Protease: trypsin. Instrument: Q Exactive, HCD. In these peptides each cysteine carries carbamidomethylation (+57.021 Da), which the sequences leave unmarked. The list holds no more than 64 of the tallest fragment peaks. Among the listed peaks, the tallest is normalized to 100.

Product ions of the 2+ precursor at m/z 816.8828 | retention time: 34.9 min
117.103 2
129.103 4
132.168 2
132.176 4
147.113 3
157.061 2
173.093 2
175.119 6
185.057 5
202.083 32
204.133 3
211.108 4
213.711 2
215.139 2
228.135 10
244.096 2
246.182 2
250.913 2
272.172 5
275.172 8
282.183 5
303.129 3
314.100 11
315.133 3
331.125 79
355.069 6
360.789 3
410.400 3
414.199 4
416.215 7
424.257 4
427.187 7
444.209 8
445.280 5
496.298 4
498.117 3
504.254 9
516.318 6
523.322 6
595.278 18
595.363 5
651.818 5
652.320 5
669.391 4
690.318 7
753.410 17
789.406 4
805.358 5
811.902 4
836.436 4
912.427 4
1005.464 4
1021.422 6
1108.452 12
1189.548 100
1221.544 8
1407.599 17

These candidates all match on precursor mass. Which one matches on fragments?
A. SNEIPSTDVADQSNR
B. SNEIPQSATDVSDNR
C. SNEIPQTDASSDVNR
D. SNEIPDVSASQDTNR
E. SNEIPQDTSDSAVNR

The answer is SNEIPSTDVADQSNR, option A. In terms of matched b and y ions, the counts are 10 for A, 7 for B, 7 for C, 7 for D and 7 for E.

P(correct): 99%
Peak assignments:
175.119	y1
185.057	b2-NH3
202.083	b2
303.129	a3
314.100	b3-NH3
315.133	ADQ internal
331.125	b3
414.199	VADQ internal
416.215	a4
427.187	b4-NH3
444.209	b4
504.254	y4
595.278	y11 2+
651.818	y12 2+
652.320	y12 2+ iso1
690.318	y6
1005.464	y9
1189.548	y11